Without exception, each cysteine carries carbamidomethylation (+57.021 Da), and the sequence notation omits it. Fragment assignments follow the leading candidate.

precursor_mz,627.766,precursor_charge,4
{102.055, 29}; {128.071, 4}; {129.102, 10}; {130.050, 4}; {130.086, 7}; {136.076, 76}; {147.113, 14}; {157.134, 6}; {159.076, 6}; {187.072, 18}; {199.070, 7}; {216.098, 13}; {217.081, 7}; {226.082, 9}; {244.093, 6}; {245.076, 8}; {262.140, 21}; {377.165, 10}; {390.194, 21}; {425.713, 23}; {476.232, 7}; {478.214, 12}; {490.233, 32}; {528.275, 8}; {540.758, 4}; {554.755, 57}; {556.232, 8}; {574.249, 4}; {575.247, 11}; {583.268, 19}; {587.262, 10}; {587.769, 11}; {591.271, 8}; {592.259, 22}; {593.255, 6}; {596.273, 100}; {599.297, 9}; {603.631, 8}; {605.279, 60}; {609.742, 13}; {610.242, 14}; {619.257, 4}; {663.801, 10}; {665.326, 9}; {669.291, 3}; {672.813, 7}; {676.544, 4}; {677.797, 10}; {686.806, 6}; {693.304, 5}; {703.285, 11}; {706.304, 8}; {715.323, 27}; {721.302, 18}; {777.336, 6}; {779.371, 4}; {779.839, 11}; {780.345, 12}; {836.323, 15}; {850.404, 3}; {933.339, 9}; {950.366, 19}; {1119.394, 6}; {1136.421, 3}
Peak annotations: 147.11: y1 | 262.14: y2 | 377.17: y3 | 478.21: y4 | 592.26: y5 | 721.30: y6 | 836.32: y7 | 950.37: y8 | 1136.42: y10 | 528.28: b4 | 665.33: b5 | 779.37: b6 | 390.19: b6^2 | 850.40: b7 | 425.71: b7^2 | 490.23: b8^2 | 554.76: b9^2 | 605.28: b10^2 | 686.81: b11^2 | 715.32: b12^2 | 779.84: b13^2 | 129.10: y1-H2O | 130.09: y1-NH3 | 574.25: y5-H2O | 703.29: y6-H2O | 933.34: y8-NH3 | 1119.39: y10-NH3 | 596.27: b10-H2O^2 | 677.80: b11-H2O^2 | 706.30: b12-H2O^2 | 159.08: internal-GE-CO | 187.07: internal-GE | 199.07: internal-TD-H2O | 216.10: internal-NT | 217.08: internal-TD | 226.08: internal-EN-H2O | 244.09: internal-EN | 245.08: internal-DE | 102.06: Imm-E | 136.08: Imm-Y | 780.35: b13^2 iso1
Shortlist:
1. RELEHNAEETYGENDENTDDK | 99%
Formula: C100H150N30O46 | Calculated mass: 2507.0320 Da | Explained intensity: 81% | Protein: Golgi integral membrane protein 4 (GOLIM4, O00461) | Residues: 631-651 | Measured neutral mass: 2507.035 Da | Order not fixed by the main ion series: R1-E4

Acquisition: The sample originates from Homo sapiens. Digestion was done with trypsin. Fragmentation technique: HCD.